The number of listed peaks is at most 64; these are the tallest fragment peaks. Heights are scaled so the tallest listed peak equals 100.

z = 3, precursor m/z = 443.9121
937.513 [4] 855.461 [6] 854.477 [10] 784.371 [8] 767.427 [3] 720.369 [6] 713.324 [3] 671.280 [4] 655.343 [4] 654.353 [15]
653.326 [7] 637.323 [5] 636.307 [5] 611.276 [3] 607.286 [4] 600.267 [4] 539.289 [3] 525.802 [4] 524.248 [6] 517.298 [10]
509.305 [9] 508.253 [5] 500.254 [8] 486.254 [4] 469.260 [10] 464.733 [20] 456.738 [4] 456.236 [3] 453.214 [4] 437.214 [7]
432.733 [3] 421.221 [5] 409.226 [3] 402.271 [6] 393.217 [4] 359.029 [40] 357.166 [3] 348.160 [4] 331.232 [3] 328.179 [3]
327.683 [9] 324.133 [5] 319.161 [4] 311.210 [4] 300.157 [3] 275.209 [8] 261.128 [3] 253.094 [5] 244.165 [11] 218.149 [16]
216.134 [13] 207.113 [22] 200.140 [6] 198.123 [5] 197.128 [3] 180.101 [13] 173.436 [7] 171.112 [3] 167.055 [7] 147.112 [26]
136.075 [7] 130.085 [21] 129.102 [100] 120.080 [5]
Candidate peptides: {"SKIM[Oxidation]SLHDAIAK": "firm, 99%"}
Mods: oxidation on M4; Elemental formula: C57H100N16O18S; Bonds covered: 9 of 11; Neutral mass: 1328.714 Da
Fragment matches: 147.112 -> y1; 218.149 -> y2; 331.232 -> y3; 402.271 -> y4; 517.298 -> y5; 654.353 -> y6; 327.683 -> y6(2+); 767.427 -> y7; 854.477 -> y8; 216.134 -> b2; 464.733 -> b8(2+); 500.254 -> b9(2+); 129.102 -> y1-H2O; 130.085 -> y1-NH3; 200.140 -> y2-H2O; 637.323 -> y6-NH3; 937.513 -> y9-CH4SO; 198.123 -> b2-H2O; 311.210 -> b3-H2O; 300.157 -> internal DAI; 324.133 -> internal HDA; 348.160 -> internal IM[Oxidation]S; 437.214 -> internal LHDA

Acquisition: The sample analysed here came from Fusobacterium nucleatum subsp. nucleatum ATCC 23726. The sample: strain: ATCC 23726. The peptides result from digestion with trypsin. Fragmentation by HCD; spectra measured on Orbitrap Fusion.